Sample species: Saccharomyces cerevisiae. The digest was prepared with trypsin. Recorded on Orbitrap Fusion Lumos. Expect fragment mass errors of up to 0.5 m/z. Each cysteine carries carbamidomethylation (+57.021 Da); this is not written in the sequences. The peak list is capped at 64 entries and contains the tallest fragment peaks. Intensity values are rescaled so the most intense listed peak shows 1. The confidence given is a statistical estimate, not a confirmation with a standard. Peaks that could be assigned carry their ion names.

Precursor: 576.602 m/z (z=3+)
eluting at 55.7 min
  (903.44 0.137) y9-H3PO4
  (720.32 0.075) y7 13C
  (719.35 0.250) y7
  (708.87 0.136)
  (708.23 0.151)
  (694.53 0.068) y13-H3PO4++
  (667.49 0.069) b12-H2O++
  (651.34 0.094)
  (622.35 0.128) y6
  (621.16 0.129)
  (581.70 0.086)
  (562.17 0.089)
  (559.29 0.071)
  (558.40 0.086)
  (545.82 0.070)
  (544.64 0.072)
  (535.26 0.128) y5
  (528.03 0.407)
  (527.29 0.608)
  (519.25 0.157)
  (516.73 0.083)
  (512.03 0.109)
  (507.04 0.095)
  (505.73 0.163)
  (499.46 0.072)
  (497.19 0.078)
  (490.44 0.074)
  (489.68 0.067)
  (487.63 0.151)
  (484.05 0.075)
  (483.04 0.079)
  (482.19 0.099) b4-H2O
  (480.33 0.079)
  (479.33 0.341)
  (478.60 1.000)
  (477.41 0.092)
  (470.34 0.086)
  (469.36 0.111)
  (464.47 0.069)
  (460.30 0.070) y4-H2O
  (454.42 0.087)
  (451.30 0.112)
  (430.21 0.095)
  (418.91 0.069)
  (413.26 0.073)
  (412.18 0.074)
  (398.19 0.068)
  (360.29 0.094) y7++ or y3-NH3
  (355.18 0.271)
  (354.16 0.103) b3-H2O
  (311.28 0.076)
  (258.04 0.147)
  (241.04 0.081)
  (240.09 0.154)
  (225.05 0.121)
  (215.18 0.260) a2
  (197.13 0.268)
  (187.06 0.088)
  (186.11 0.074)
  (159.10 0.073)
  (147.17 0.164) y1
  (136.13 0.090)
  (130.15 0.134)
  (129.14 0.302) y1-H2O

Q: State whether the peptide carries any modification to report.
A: Yes, the peptide has phosphorylation on S7.

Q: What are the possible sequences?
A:
  EIEQVKS(ph)DPSGTTEK (99%)

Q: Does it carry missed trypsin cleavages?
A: 1 missed: after K6.